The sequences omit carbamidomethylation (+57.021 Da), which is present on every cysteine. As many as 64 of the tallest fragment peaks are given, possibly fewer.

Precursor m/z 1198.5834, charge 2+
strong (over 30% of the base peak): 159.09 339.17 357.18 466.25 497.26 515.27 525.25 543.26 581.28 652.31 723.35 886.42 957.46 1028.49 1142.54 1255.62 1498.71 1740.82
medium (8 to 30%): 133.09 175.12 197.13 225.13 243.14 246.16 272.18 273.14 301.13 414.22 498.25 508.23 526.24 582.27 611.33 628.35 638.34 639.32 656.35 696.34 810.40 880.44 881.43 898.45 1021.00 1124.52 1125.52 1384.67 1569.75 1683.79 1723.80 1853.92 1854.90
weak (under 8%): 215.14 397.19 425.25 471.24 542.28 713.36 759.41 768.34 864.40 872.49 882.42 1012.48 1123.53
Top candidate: ELNWIGNANELNAAYAADGYAR (0.99)
PTMs: none
Chemical formula: C105H154N30O35
Calculated mass: 2395.1193 Da
Cleavages seen: 19 of 21
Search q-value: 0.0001
From protein: Alpha-keto-acid decarboxylase (RAK27_02495, A0AAW9JPW6)
Protein positions: 40-61
Observed mass: 2395.152 Da
Peak annotations:
  159.09 Imm-W
  175.12 y1
  215.14 a2
  225.13 b2-H2O
  243.14 b2
  246.16 y2
  273.14 NW-CO internal
  301.13 NW internal
  339.17 b3-H2O
  357.18 b3
  414.22 LNW internal
  466.25 y4
  471.24 NWIG internal
  515.27 a4
  525.25 b4-H2O
  543.26 b4
  581.28 y5
  628.35 a5
  638.34 b5-H2O
  639.32 b5-NH3
  652.31 y6
  656.35 b5
  696.34 b6-NH3
  723.35 y7
  810.40 b7-NH3
  880.44 b8-H2O
  881.43 b8-NH3
  886.42 y8
  898.45 b8
  957.46 y9
  1028.49 y10
  1123.53 b10-H2O
  1124.52 b10-NH3
  1125.52 b10-NH3 13C
  1142.54 y11
  1255.62 y12
  1384.67 y13
  1498.71 y14
  1569.75 y15
  1683.79 y16
  1723.80 y17-NH3
  1740.82 y17

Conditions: The protease used was trypsin. Tandem mass spectra were obtained on Q Exactive HF-X by means of HCD fragmentation.